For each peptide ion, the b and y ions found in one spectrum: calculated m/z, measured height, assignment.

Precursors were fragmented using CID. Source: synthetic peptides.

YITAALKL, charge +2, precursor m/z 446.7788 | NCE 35
132.102 3 y1
260.197 7 y2
277.155 34 b2
308.705 1 y6^2
373.281 4 y3
378.202 6 b3
381.231 13 b7^2
515.355 9 y5
520.277 4 b5
616.403 100 y6
633.361 12 b6
729.487 1 y7
761.456 15 b7

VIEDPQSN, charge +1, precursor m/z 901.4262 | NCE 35
348.151 1 y3
445.204 100 y4
457.229 4 b4
554.282 4 b5
560.231 34 y5
682.341 37 b6
689.274 15 y6
769.373 80 b7

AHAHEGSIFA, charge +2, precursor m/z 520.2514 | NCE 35
209.103 60 b2
417.199 40 b4
437.239 40 y4
484.733 40 y9^2
546.242 20 b5
623.304 20 y6
690.295 40 b7
831.400 100 y8

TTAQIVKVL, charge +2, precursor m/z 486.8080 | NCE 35
203.103 18 b2
231.170 44 y2
274.140 3 b3
350.242 1 y6^2
359.265 57 y3
371.727 43 b7^2
385.760 22 y7^2
402.198 15 b4
421.261 64 b8^2
436.284 3 y8^2
458.334 52 y4
515.282 27 b5
571.418 30 y5
614.351 71 b6
699.476 21 y6
742.446 70 b7
770.513 43 y7
841.514 100 b8

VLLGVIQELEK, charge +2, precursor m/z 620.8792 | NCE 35
213.160 18 b2
276.155 8 y2
326.244 12 b3
380.216 1 y6^2
383.265 10 b4
389.239 5 y3
429.750 1 y7^2
482.334 48 b5
514.803 85 y9^2
518.282 19 y4
571.345 9 y10^2
595.418 23 b6
646.341 34 y5
723.476 15 b7
759.425 100 y6
852.519 7 b8
858.493 15 y7
915.515 73 y8
965.603 17 b9
1028.599 69 y9
1094.646 15 b10
1141.683 2 y10

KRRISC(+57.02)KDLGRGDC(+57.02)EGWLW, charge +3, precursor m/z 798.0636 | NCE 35
318.181 4 y2
401.229 3 b6^2
441.304 2 b3
465.277 21 b7^2
522.790 100 b8^2
561.282 3 y4
579.332 4 b9^2
589.756 2 y9^2
607.843 4 b10^2
618.267 4 y10^2
641.421 2 b5
674.809 3 y11^2
685.893 15 b11^2
690.325 2 y5
714.404 3 b12^2
732.322 2 y12^2
771.918 67 b13^2
850.355 11 y6
851.933 3 b14^2
876.385 1 y14^2
916.454 7 b15^2
919.901 2 y15^2
929.546 2 b7
944.965 5 b16^2
965.382 4 y7
976.443 2 y16^2
1022.404 5 y8
1038.005 17 b17^2
1044.573 4 b8
1054.494 6 y17^2
1094.547 20 b18^2
1132.544 2 y18^2
1235.526 2 y10
1348.610 37 y11
1463.637 3 y12

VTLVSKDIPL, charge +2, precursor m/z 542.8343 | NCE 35
201.123 4 b2
229.155 52 y2
314.207 3 b3
342.239 1 y3
386.234 1 y7^2
413.276 9 b4
442.776 16 y8^2
477.287 10 b9^2
493.300 4 y9^2
500.308 3 b5
585.361 4 y5
628.403 2 b6
672.393 24 y6
743.430 4 b7
771.461 14 y7
856.514 100 b8
884.545 17 y8
985.593 1 y9

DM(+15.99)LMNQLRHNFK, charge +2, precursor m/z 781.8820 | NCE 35
376.154 11 b3
407.738 11 y6^2
408.224 11 y3
528.789 6 y8^2
545.283 22 y4
578.273 6 b9^2
594.309 11 y9^2
635.295 44 b10^2
650.851 17 y10^2
701.384 22 y5
708.829 72 b11^2
724.368 100 y11^2
814.468 11 y6
1018.481 22 b8
1056.570 11 y8
1155.540 17 b9
1269.583 6 b10

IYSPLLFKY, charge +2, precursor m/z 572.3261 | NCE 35
182.081 3 y1
277.155 31 b2
310.176 10 y2
364.187 16 b3
390.736 1 y6^2
434.252 7 y7^2
457.245 9 y3
481.789 3 b8^2
515.784 3 y8^2
683.413 1 y5
687.408 7 b6
780.465 29 y6
834.476 13 b7
867.497 100 y7
962.571 7 b8
1030.561 7 y8

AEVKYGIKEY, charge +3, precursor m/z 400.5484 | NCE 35
182.081 1 y1
201.087 15 b2
386.697 1 y6^2
439.219 2 y3
450.745 5 y7^2
500.279 100 y8^2
509.782 2 b9^2
564.800 12 y9^2
609.324 2 y5
772.388 4 y6

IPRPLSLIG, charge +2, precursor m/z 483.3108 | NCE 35
189.123 9 y2
289.195 2 b5^2
367.245 2 b3
389.239 38 y4
426.769 6 y8^2
445.795 100 b8^2
502.324 5 y5
577.382 2 b5
599.376 3 y6
664.414 4 b6
755.477 1 y7
777.498 66 b7
852.530 1 y8

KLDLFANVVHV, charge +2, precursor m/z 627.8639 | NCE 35
242.186 3 b2
255.145 29 y2
354.214 8 y3
357.213 7 b3
451.261 2 b8^2
453.282 5 y4
470.297 6 b4
567.325 7 y5
569.324 100 b10^2
617.366 7 b5
638.362 11 y6
688.403 5 b6
785.430 24 y7
802.446 3 b7
898.515 15 y8
901.514 14 b8
1000.583 81 b9
1013.541 24 y9
1126.625 16 y10

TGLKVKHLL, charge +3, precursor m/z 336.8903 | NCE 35
132.102 11 y1
159.076 9 b2
245.186 11 y2
305.208 4 y5^2
314.213 2 b6^2
369.255 10 y6^2
382.245 15 y3
382.742 3 b7^2
425.797 70 y7^2
439.285 54 b8^2
454.308 100 y8^2
499.324 2 b5
510.340 1 y4
609.408 3 y5
627.419 2 b6

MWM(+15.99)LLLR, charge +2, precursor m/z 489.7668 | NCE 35
175.119 7 y1
288.203 18 y2
318.127 33 b2
331.207 8 y5^2
401.287 16 y3
424.247 18 y6^2
465.162 20 b3
514.371 38 y4
578.247 9 b4
661.407 100 y5
691.331 11 b5
804.415 7 b6
847.486 25 y6